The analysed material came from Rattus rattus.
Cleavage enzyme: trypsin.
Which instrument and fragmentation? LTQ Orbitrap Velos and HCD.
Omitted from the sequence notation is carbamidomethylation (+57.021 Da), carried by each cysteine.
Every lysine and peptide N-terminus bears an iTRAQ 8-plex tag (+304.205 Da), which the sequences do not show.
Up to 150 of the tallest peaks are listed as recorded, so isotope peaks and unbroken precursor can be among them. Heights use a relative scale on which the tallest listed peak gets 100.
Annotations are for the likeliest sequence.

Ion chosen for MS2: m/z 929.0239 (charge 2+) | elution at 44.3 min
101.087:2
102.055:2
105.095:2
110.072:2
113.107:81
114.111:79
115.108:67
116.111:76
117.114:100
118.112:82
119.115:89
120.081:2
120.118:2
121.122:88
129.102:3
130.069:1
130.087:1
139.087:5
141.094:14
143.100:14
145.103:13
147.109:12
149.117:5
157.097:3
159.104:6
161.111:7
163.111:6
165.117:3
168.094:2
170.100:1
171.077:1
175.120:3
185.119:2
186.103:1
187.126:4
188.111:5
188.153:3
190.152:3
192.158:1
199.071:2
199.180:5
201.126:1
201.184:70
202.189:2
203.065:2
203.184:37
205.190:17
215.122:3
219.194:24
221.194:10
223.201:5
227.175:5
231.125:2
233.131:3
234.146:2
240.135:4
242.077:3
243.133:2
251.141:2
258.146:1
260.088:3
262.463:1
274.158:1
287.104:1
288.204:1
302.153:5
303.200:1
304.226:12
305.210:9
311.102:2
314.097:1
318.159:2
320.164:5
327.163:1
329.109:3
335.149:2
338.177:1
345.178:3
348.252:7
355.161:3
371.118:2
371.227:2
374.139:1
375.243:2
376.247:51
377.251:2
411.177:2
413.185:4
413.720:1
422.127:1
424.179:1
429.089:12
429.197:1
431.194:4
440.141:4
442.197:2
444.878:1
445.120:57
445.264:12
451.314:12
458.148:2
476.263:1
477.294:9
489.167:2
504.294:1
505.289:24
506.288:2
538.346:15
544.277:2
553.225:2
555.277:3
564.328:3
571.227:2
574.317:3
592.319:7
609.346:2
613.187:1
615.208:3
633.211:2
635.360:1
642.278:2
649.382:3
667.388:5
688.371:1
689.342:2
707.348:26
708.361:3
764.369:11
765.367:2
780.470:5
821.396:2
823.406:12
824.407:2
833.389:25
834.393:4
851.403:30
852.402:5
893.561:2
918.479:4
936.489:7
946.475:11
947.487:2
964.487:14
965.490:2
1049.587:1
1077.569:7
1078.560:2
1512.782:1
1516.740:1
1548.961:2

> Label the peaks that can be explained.
451.314 y1 +K
538.346 y2 +S
667.388 y3 +E
780.470 y4 +L
893.561 y5 +L
376.247 b1 +A
505.289 b2 +E
592.319 b3 +S
707.348 b4 +D
764.369 b5 +G
851.403 b6 +S
964.487 b7 +L
1077.569 b8 +L
649.382 y3-H2O
574.317 b3-H2O
689.342 b4-H2O
833.389 b6-H2O
946.475 b7-H2O
348.252 a1
477.294 a2
564.328 a3
823.406 a6
936.489 a7
240.135 GSL-H2O internal
242.077 SDG-H2O internal
258.146 GSL internal
260.088 SDG internal
371.227 GSLL internal
102.055 immonium E
305.210 tag ion
113.107 tag reporter
114.111 tag reporter
115.108 tag reporter
116.111 tag reporter
117.114 tag reporter
118.112 tag reporter
119.115 tag reporter
120.118 tag reporter
121.122 tag reporter
377.251 b1 M+1
506.288 b2 M+1
708.361 b4 M+1
765.367 b5 M+1
824.407 a6 M+1
834.393 b6-H2O M+1
852.402 b6 M+1
947.487 b7-H2O M+1
965.490 b7 M+1
1078.560 b8 M+1

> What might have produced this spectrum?
1) AESDGSLLLESK (prob. 99%)

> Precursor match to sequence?
The m/z should be 929.0249 in theory, so the error is -1.1 ppm.

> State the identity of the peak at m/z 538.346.
The peak at m/z 538.346 belongs to y2, i.e. the last 2 residues (SK), charge 1+.